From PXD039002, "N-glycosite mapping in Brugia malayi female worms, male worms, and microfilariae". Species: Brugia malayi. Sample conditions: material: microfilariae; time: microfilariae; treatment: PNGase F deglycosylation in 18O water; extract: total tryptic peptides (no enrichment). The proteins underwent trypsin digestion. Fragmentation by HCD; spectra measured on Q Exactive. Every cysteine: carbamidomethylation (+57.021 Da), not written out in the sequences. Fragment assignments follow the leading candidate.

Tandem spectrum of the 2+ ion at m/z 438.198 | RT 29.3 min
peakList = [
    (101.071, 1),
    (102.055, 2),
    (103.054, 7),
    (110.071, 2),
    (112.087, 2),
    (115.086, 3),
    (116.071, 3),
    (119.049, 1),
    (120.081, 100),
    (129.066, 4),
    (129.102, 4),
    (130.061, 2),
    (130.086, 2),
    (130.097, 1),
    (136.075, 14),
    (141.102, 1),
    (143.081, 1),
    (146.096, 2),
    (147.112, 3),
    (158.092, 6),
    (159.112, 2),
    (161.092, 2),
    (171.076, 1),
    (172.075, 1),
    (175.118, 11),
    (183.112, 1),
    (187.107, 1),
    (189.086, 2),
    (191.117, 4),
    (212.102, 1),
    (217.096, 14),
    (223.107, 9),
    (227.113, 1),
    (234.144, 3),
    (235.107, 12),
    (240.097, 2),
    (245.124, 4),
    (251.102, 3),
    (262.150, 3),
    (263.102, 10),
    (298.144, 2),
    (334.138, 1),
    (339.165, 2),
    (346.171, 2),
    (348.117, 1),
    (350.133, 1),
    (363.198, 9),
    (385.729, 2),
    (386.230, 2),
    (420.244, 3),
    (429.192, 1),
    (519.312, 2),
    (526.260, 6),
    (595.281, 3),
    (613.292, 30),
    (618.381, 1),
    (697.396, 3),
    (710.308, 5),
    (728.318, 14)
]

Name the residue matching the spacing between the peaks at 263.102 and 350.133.
gap=87.031; residue=serine (S); residue mass=87.032

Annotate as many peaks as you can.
{"y(1)": 175.118, "y(2)": 262.150, "y(3)": 363.198, "y(4)": 526.260, "y(5)": 613.292, "y(6)": 728.318, "b(2)": 263.102, "b(3)": 350.133, "y(1)-17": 158.092, "y(2)-17": 245.124, "y(3)-17": 346.171, "y(5)-18": 595.281, "y(5)-18^2": 298.144, "y(6)-18": 710.308, "a(2)": 235.107, "parent-18^2": 429.192, "internal TS-28": 161.092, "internal TS-18": 171.076, "internal TS": 189.086, "internal SY-28": 223.107, "internal SY": 251.102, "imm. R-17": 112.087, "imm. F": 120.081, "imm. Y": 136.075}

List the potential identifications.
* FDSYTSR | very strong, 99%

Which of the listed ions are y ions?
y1, y2, y3, y4, y5 and y6.

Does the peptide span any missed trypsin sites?
No, none.

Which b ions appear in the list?
b2 and b3.

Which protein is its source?
Mitochondria bc1 complex core subunit 1 (Q75PZ4), residues 114 to 120 (shared; other genes: 2).